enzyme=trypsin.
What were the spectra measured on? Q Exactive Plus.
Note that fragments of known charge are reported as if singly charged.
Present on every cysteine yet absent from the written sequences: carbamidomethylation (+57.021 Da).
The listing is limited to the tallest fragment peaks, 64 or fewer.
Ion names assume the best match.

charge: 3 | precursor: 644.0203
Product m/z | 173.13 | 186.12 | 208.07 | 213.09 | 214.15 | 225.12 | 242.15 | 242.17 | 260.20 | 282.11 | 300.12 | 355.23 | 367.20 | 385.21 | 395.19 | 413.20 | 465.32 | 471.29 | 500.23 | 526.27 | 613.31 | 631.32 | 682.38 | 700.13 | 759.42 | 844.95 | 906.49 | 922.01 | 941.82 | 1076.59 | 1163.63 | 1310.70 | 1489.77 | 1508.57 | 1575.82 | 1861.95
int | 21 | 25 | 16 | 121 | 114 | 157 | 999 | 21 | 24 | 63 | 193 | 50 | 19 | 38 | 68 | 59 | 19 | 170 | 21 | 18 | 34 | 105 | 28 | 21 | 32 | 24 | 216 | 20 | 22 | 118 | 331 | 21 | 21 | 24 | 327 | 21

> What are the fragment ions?
y2 = 260.20; y4 = 471.29; y5 = 631.32; y6 = 759.42; y7 = 906.49; y9 = 1076.59; y10 = 1163.63; y12^2 = 682.38; y14 = 1575.82; y15^2 = 844.95; b2 = 242.15; b3 = 355.23; b2-17 = 225.12; a2 = 214.15; int. PD = 213.09; int. PDS-18 = 282.11; int. PDS = 300.12; int. LPDS = 413.20; int. PDSIS = 500.23

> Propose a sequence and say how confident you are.
IQLPDSISGIFKCPNLK (99%)

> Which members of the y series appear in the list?
y2, y4, y5, y6, y7, y9, y10, y12, y14 and y15.